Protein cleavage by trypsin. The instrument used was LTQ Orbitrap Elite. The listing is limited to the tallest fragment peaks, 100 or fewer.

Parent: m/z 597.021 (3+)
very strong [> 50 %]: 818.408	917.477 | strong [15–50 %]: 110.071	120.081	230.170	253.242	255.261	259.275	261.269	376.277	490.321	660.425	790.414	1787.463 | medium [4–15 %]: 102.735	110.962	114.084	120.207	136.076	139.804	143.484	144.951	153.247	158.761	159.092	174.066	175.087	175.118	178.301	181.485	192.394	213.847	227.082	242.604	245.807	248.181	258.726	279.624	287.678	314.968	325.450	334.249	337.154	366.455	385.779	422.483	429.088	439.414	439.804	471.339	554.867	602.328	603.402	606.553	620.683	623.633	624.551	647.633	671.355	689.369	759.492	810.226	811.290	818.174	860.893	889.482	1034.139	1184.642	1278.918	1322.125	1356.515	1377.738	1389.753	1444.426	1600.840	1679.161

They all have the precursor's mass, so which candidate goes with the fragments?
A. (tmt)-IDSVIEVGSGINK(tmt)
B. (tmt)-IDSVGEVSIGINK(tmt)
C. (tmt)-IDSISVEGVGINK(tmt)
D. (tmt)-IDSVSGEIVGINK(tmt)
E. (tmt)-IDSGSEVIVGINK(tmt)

E, that is, (tmt)-IDSGSEVIVGINK(tmt). Matched b and y ions per candidate: 4 for A, 4 for B, 5 for C, 6 for D and 9 for E.

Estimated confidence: 99%
Peak identities: 230.170: tag ion | 376.277: y1 | 490.321: y2 | 602.328: b4 | 603.402: y3 | 660.425: y4 | 671.355: b5-H2O | 689.369: b5 | 759.492: y5 | 790.414: a6 | 818.408: b6 | 889.482: a7 | 917.477: b7